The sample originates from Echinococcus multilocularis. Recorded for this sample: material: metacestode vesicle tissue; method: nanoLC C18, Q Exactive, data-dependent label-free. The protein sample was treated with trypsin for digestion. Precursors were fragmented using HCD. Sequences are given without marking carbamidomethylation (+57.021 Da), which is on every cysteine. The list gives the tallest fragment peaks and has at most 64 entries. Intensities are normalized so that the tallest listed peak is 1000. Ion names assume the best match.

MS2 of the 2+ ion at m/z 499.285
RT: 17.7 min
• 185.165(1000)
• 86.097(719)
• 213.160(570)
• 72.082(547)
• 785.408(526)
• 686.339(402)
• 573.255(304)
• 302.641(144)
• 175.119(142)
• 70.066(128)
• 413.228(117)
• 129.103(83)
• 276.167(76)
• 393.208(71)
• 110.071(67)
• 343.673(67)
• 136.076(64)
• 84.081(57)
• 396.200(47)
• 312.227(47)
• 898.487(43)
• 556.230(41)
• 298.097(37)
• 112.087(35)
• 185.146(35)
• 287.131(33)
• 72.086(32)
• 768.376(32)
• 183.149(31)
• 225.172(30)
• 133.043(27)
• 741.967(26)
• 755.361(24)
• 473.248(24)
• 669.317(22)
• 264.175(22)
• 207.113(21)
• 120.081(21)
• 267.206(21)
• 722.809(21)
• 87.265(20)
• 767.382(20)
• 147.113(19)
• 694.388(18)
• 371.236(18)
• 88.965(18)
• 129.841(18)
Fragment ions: [(72.082, "immonium V"), (86.097, "immonium L/I"), (110.071, "immonium H"), (112.087, "immonium R-NH3"), (133.043, "immonium C(cam)"), (175.119, "y1"), (185.165, "a2"), (213.160, "b2"), (276.167, "y2"), (287.131, "y4++"), (298.097, "int(CH)"), (312.227, "b3"), (343.673, "y5++"), (393.208, "y6++"), (396.200, "y3-NH3"), (413.228, "y3"), (556.230, "y4-NH3"), (573.255, "y4"), (669.317, "y5-NH3"), (686.339, "y5"), (768.376, "y6-NH3"), (785.408, "y6"), (898.487, "y7")]
Best hit: VIVLCHTR
Match probability: 0.99
Alternative assignments: n/a
Theoretical neutral mass: 996.5539 Da | Share of listed intensity explained: 84% | Bonds covered: 7 of 7 | Precursor neutral mass: 996.555 Da